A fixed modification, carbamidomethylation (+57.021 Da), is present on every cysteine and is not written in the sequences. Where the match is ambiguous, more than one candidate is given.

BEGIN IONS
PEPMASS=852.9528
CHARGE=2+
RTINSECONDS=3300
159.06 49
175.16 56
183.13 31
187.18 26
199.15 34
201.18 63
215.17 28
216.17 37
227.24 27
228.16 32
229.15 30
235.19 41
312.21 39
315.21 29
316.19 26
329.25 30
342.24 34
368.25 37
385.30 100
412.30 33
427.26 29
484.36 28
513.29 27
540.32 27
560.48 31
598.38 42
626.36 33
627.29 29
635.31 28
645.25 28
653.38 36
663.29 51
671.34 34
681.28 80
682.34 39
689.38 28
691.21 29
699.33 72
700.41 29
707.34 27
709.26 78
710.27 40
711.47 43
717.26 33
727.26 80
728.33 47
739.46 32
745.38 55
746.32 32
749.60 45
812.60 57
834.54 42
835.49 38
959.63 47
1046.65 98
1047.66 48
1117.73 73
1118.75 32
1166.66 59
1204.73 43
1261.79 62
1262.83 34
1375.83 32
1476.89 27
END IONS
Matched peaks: 175.16 -> y1 +R, 385.30 -> y3 +PL, 484.36 -> y4 +V, 598.38 -> y5 +N, 711.47 -> y6 +L, 812.60 -> y7 +T, 959.63 -> y8 +F, 1046.65 -> y9 +S, 1117.73 -> y10 +A, 1204.73 -> y11 +S, 1261.79 -> y12 +G, 1375.83 -> y13 +N, 1476.89 -> y14 +T, 229.15 -> b2 +EV, 312.21 -> b3-18, 427.26 -> b4-17, 201.18 -> a2, 1047.66 -> y9+i, 1118.75 -> y10+i, 1262.83 -> y12+i
Rank 1: EVTNGSASFTLNVPLR
Confidence in the match: 0.99
Modifications: none; Calculated mass: 1703.8842 Da; Precursor error: +4.0 ppm; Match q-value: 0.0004; From protein: glucose-6-phosphate 1-epimerase (Tb04.2L9.540, Q581U5); Observed mass: 1703.891 Da

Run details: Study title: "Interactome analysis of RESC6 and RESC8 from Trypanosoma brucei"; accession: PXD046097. The sample is from Trypanosoma brucei. Sample details: strain: procyclic form 29-13; material: mitochondrial extract; extract: streptavidin pulldown of biotinylated proteins; genotype: parental (no TurboID). Digestion of the proteins employed trypsin. For these measurements the instrument was Orbitrap Fusion Lumos and fragmentation was done by HCD. MS2 resolution: low (0.5 m/z tolerance).